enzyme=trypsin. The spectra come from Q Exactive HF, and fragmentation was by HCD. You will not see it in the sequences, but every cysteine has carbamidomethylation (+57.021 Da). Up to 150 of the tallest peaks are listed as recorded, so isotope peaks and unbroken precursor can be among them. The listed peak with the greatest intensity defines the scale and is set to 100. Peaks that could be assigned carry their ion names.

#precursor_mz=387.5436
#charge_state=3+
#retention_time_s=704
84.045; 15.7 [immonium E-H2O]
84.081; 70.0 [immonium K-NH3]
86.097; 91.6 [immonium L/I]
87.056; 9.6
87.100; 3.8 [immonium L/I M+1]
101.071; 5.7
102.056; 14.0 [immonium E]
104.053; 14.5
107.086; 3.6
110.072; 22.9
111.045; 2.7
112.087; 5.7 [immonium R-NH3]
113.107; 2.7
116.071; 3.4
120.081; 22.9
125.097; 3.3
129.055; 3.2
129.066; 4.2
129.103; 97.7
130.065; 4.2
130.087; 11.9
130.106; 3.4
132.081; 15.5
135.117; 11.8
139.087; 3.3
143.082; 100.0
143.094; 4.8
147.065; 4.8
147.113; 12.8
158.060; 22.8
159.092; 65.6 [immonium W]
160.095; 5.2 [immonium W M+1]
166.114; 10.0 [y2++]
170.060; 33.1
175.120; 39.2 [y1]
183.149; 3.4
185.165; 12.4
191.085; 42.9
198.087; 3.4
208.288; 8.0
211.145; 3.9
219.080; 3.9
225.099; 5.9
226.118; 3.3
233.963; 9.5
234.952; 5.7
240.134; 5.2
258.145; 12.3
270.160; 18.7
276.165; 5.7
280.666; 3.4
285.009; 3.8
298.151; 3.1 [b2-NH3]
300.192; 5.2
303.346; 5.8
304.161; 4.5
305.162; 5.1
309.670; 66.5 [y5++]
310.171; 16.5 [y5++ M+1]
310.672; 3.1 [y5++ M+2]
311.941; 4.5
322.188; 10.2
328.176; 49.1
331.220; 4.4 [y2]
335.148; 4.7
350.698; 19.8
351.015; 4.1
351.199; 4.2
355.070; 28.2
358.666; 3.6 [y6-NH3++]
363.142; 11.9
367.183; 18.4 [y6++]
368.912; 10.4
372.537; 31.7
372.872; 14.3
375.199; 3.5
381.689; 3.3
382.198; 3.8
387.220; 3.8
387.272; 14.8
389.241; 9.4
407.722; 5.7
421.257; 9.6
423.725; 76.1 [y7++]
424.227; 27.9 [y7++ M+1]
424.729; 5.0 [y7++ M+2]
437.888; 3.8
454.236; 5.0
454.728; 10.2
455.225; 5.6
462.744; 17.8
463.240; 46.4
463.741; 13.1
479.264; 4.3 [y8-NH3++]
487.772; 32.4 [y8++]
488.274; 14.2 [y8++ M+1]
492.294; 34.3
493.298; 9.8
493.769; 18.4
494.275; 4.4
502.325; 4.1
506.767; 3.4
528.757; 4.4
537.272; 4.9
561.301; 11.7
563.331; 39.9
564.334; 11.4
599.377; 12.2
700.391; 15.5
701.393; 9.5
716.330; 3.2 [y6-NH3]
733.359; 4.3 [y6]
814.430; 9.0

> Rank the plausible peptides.
#1 WKIDGTERR | 99%